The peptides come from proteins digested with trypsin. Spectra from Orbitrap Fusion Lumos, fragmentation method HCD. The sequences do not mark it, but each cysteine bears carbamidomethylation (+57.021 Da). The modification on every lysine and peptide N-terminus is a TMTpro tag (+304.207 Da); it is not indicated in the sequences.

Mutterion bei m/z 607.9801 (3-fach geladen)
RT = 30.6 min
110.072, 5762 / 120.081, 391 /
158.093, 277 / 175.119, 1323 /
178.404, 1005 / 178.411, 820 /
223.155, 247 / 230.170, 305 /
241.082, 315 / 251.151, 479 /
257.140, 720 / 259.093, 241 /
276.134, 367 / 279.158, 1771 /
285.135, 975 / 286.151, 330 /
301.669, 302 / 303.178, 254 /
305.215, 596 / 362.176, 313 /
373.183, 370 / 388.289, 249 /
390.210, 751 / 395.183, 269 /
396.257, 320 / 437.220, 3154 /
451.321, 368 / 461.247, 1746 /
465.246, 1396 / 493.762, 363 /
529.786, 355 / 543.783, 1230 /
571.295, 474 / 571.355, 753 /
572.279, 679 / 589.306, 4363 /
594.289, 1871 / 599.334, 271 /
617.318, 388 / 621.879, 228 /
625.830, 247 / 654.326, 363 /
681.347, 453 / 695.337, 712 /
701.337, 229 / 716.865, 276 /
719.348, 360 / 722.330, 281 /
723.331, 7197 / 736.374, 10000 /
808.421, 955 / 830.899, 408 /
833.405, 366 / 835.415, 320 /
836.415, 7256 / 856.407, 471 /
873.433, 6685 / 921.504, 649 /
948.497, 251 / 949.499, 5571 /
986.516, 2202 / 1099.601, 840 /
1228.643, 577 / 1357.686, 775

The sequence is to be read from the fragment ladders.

Neutral mass 1820.918 Da (precursor m/z 607.9801, 3+).

y fragments, read from the C-terminus, starting with one water and one proton (19.018):
y1 175.119: +156.101 = R
y2 303.178: +128.059 = Q
y3 390.210: +87.032 = S
y4 461.247: +71.037 = A
y5 589.306: +128.059 = Q
y6 736.374: +147.068 = F
y7 873.433: +137.059 = H
y8 986.516: +113.083 = L/I
y9 1099.601: +113.085 = L/I
y10 1228.643: +129.042 = E
y11 1357.686: +129.043 = E
Remaining mass between the last y ion and MH+: 464.24 = C(+57.02) with the terminal +304.21

b series read N-terminus first; origin at a proton (1.007):
b1 465.246: +464.239 = C(+57.02) with the terminal +304.21
b2 594.289: +129.043 = E
b3 723.331: +129.042 = E
b4 836.415: +113.084 = L/I
b5 949.499: +113.084 = L/I

The peptide that matches is CEELLHFQASQR, with a calculated mass of 1820.916 Da. The masses do not tell L from I, so that choice is not read from the ladders.

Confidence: 0.99
Fragment annotation: {"736.37": "y6", "836.42": "b4", "723.33": "b3", "873.43": "y7", "110.07": "Imm-H", "949.50": "b5", "589.31": "y5", "437.22": "y7(2+)", "986.52": "y8", "594.29": "b2", "461.25": "y4", "465.25": "b1", "175.12": "y1", "543.78": "b6(2+)", "285.14": "internal HF", "808.42": "a4", "1099.60": "y9", "1357.69": "y11", "390.21": "y3", "257.14": "internal HF-CO", "695.34": "a3", "572.28": "y5-NH3", "921.50": "a5", "305.22": "cleaved tag", "1228.64": "y10", "251.15": "internal LH", "571.30": "y5-H2O", "856.41": "y7-NH3", "681.35": "b8(2+)", "120.08": "Imm-F", "617.32": "b7(2+)", "373.18": "y3-NH3", "276.13": "internal FQ", "493.76": "y8(2+)", "719.35": "y6-NH3", "286.15": "y2-NH3", "241.08": "internal EE-H2O", "158.09": "y1-NH3", "716.87": "b9(2+)", "303.18": "y2", "223.16": "internal LH-CO", "259.09": "internal EE"}